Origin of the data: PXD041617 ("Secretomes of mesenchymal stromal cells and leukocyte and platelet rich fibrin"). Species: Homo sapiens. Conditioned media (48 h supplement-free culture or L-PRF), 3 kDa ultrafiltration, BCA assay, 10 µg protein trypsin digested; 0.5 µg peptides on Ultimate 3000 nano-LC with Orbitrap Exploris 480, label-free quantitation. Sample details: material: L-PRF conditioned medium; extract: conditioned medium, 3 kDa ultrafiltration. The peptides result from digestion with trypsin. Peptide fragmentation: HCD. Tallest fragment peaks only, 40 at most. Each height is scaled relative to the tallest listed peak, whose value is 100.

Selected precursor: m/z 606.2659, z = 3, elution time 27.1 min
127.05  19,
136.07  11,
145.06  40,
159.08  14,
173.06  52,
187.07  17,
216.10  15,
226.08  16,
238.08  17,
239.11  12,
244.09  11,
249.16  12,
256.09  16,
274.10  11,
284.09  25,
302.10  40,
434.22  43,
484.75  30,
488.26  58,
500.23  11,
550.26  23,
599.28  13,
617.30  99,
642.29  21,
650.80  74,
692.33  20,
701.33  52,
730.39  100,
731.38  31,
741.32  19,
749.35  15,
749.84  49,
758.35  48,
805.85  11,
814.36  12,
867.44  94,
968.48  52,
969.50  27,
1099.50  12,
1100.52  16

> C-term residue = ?
Residue: arginine (R).

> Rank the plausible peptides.
1. DGENTSNMTHLEAQNR	very high, 99%

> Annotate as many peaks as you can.
730.39 = y6; 617.30 = y5; 867.44 = y7; 650.80 = y11++; 488.26 = y4; 968.48 = y8; 173.06 = b2; 701.33 = y12++; 749.84 = y13-NH3++; 758.35 = y13++; 434.22 = y7++; 145.06 = a2; 302.10 = b3; 484.75 = y8++; 284.09 = b3-H2O; 550.26 = y9++; 642.29 = y11-NH3++; 692.33 = y12-H2O++; 187.07 = internal GE; 226.08 = internal EN-H2O; 216.10 = internal NT; 749.35 = y13-H2O++; 159.08 = internal GE-CO; 814.36 = y14-NH3++; 239.11 = internal TH; 274.10 = a3; 244.09 = internal EN

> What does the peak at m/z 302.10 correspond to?
m/z 302.10 = b3; the first 3 residues (DGE), charge 1+.

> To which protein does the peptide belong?
PDZ and LIM domain protein 1 (PDLIM1, O00151), residues 54 to 69.

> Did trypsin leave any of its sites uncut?
Missed sites: 0.